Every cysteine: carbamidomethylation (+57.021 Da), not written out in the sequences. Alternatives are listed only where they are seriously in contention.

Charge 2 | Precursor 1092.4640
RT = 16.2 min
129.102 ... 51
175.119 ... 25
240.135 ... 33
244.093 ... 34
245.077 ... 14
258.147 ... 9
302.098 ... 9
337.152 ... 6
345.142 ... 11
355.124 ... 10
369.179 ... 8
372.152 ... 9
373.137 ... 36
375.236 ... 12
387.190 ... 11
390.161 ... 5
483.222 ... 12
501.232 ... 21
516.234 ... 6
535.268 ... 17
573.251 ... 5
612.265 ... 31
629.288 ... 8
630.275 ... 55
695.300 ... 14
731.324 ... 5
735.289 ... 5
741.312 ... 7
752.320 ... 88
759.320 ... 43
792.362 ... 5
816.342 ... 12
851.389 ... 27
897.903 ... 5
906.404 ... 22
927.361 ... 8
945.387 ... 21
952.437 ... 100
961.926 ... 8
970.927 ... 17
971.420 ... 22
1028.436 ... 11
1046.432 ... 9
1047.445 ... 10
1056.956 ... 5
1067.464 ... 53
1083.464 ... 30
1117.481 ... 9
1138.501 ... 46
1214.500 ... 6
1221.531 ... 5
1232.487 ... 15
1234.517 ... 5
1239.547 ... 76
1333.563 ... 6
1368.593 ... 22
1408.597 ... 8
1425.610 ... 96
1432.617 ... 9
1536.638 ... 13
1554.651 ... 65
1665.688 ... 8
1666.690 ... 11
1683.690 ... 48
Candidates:
1. AGN(deam)EKEEGETADTVGCCSLR (confidence 0.98)
Modified residues: deamidation on N3
Share of listed intensity explained: 90%
Organism: Homo sapiens
Neutral mass: 2182.913 Da
Order taken from the database: S18-L19
Peak assignments:
- y1, 175.119
- y3, 375.236
- y4, 535.268
- y5, 695.300
- y6, 752.320
- y7, 851.389
- y8, 952.437
- y9, 1067.464
- y10, 1138.501
- y11, 1239.547
- y12, 1368.593
- y13, 1425.610
- y14, 1554.651
- y15, 1683.690
- y16²⁺, 906.404
- y17²⁺, 970.927
- y18²⁺, 1028.436
- y19²⁺, 1056.956
- b3, 244.093
- b4, 373.137
- b5, 501.232
- b6, 630.275
- b7, 759.320
- b8, 816.342
- b9, 945.387
- b10, 1046.432
- b11, 1117.481
- b12, 1232.487
- b14, 1432.617
- y6-NH3, 735.289
- y11-H2O, 1221.531
- y13-NH3, 1408.597
- y14-H2O, 1536.638
- y15-H2O, 1665.688
- y15-NH3, 1666.690
- y17-H2O²⁺, 961.926
- b4-H2O, 355.124
- b5-H2O, 483.222
- b6-H2O, 612.265
- b7-H2O, 741.312
- b9-H2O, 927.361
- b12-H2O, 1214.500
- a4, 345.142
- a7, 731.324
- precursor-H2O²⁺, 1083.464
- internal-EK-H2O, 240.135
- internal-N(deam)E, 245.077
- internal-EK, 258.147
- internal-GN(deam)E, 302.098
- internal-EKE-H2O, 369.179
- internal-EKE, 387.190
- internal-EKEE, 516.234

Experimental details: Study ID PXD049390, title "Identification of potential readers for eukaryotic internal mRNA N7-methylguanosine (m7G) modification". Sample: Homo sapiens. Digestion protease: trypsin. The measurements were made on Orbitrap Fusion Lumos.